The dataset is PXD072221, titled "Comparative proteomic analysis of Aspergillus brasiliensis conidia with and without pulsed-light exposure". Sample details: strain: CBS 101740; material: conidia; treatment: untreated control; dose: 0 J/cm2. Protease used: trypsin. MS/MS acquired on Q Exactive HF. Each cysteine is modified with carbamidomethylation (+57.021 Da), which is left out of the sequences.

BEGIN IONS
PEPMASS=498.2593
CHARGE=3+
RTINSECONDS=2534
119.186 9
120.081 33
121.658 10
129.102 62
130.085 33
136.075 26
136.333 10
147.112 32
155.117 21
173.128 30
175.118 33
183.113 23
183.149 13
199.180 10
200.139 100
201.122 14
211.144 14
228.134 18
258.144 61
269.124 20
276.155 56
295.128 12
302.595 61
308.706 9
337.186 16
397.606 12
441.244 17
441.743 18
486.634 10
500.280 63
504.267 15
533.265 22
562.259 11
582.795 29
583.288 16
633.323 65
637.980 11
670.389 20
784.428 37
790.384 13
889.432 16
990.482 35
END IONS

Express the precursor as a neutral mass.
The neutral mass is 1491.756 Da, from (m/z − 1.00728) × 3.

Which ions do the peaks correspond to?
{"a2": 200.139, "y10 2+": 633.323, "y1-H2O": 129.102, "y2-H2O": 258.144, "y2": 276.155, "imm(F)": 120.081, "y1-NH3": 130.085, "y1": 147.112, "int TV-CO": 173.128, "y9 2+": 582.795, "int TV-H2O": 183.113, "y8 2+": 533.265, "b2": 228.134, "y4": 504.267, "int TV": 201.122, "int ERFE": 562.259}

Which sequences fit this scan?
NLTVERFEIDEK
Est. probability: 99%